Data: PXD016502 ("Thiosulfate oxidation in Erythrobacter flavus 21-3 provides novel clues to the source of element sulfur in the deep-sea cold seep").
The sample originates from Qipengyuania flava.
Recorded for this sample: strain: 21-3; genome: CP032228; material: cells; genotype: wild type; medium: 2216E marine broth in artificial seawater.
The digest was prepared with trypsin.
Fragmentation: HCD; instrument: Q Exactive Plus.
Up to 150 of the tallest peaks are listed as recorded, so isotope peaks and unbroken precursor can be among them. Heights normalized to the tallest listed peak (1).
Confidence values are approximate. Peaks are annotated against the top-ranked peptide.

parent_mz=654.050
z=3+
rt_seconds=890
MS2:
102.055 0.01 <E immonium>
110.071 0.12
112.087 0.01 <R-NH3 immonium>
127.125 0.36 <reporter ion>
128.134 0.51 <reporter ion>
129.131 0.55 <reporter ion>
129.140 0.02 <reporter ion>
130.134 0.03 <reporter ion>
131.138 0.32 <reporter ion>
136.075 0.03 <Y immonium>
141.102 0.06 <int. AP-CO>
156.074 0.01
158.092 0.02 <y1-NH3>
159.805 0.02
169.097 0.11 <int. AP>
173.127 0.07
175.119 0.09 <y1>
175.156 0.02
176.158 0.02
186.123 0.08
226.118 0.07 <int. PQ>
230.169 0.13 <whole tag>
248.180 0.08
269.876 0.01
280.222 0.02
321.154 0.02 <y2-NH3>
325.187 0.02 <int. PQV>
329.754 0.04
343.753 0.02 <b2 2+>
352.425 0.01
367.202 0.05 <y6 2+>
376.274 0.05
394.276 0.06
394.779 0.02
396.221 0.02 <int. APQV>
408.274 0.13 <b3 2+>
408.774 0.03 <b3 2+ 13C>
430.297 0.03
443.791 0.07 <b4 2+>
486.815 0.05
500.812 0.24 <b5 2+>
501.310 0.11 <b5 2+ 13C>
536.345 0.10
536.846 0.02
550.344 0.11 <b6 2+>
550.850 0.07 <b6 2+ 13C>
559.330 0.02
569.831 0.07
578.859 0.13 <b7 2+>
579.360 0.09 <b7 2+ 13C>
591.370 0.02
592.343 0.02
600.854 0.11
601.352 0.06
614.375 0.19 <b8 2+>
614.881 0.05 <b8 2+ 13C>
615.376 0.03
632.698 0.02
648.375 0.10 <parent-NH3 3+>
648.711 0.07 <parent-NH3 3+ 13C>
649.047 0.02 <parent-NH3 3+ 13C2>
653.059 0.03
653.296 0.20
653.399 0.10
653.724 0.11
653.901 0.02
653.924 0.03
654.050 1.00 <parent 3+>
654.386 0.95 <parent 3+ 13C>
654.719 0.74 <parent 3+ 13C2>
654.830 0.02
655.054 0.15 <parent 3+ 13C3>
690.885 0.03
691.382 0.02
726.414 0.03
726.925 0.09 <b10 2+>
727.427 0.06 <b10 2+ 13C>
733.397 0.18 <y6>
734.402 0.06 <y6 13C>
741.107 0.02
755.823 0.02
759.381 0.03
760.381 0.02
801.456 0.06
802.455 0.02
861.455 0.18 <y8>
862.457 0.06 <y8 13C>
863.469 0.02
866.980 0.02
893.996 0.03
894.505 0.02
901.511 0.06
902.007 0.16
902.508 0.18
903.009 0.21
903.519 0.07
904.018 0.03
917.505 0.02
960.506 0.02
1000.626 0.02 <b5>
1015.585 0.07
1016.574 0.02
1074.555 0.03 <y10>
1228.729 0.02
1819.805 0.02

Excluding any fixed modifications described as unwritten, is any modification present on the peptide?
Yes. On the peptide: a TMT 6/10/11-plex tag on the N-terminus and a TMT 6/10/11-plex tag on K1.

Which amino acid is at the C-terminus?
Arginine, i.e. R.

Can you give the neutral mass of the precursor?
The expression (m/z − 1.00728) × 3 evaluates to 1959.128 Da.

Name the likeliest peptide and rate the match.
{"(tmt)-K(tmt)VEANVGAPQVAYR": 0.99}

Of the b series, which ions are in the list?
b2, b3, b4, b5, b6, b7, b8 and b10.

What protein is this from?
Elongation factor G (fusA, A0A3T1CK08), residues 476 to 489.

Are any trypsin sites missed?
The peptide has 1, after K1.